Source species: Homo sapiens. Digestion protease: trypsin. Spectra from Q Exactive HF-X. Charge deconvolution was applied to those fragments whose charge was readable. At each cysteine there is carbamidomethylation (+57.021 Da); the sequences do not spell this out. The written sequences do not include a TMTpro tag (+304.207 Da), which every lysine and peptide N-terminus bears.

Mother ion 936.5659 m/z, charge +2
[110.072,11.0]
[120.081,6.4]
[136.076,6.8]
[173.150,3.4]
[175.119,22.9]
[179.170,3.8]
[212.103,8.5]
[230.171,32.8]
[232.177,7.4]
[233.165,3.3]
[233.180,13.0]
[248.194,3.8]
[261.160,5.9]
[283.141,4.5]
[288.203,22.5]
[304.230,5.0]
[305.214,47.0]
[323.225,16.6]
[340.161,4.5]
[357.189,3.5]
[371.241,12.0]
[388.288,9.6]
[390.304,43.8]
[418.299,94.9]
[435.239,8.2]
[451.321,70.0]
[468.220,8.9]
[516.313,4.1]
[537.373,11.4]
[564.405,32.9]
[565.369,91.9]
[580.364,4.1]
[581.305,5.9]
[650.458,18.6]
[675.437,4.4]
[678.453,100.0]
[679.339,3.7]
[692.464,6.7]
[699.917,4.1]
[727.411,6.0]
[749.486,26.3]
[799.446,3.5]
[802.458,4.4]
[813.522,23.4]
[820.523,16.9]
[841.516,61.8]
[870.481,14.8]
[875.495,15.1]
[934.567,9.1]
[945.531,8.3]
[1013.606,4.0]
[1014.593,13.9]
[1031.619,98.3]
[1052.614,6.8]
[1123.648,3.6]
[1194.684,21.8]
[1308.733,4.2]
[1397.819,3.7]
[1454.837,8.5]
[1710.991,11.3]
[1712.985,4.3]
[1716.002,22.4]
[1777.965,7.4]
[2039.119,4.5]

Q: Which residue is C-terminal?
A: K = lysine.

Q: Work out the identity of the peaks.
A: 451.32 = y1+; 564.41 = y2+; 692.46 = y3+; 749.49 = y4+; 820.52 = y5+; 934.57 = y6+; 1031.62 = y7+; 516.31 = y7++; 1194.68 = y8+; 1454.84 = y10+; 418.30 = b1+; 565.37 = b2+; 678.45 = b3+; 841.52 = b4+; 1052.61 = b6+; 1123.65 = b7+; 1308.73 = b9+; 675.44 = y3-NH3+; 1014.59 = y7-NH3+; 390.30 = a1+; 537.37 = a2+; 650.46 = a3+; 813.52 = a4+; 212.10 = int PN; 233.17 = int FL-CO; 261.16 = int FL; 283.14 = int PNA; 340.16 = int PNAG; 468.22 = int PNAGQ; 581.31 = int PNAGQL; 120.08 = imm. F; 136.08 = imm. Y; 305.21 = whole tag

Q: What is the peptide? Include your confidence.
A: IFLYPNAGQLK - very high

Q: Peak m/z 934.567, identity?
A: m/z 934.567 is labelled y6+, which refers to the last 6 residues (NAGQLK), charge 1+.

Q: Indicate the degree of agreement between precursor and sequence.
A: The error is +0.3 ppm, given a calculated m/z of 936.5656.